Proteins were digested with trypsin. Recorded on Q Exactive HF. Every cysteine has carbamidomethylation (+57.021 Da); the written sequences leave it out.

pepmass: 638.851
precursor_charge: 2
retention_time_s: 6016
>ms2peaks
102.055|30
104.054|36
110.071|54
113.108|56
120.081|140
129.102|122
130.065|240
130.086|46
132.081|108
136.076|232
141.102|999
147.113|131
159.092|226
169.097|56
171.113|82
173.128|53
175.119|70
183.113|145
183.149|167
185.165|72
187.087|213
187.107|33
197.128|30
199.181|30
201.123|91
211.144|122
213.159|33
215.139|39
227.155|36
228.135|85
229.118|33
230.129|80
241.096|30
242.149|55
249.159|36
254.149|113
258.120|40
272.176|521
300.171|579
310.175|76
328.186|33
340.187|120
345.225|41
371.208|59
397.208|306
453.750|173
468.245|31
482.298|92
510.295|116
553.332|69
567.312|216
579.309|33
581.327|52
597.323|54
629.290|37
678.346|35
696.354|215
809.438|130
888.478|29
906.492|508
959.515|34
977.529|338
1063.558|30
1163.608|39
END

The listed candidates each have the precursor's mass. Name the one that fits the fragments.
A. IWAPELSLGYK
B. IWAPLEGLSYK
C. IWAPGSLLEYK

It is B, IWAPLEGLSYK. b and y ion matches: 10 for A, 13 for B and 9 for C.

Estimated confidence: secure
Fragment matches:
ion	m/z
y1	147.113
y2	310.175
y3	397.208
y4	510.295
y5	567.312
y6	696.354
y7	809.438
y8	906.492
y8^2	453.750
y9	977.529
y10	1163.608
b2	300.171
b3	371.208
y1-18	129.102
y1-17	130.086
y6-18	678.346
y8-18	888.478
y9-18	959.515
a2	272.176
internal-AP-28	141.102
internal-AP	169.097
internal-GL	171.113
internal-LS-28	173.128
internal-LS-18	183.113
internal-PL-28	183.149
internal-LS	201.123
internal-PL	211.144
internal-PLE	340.187
internal-PLEGLS	597.323
imm E	102.055
imm Y	136.076
imm W	159.092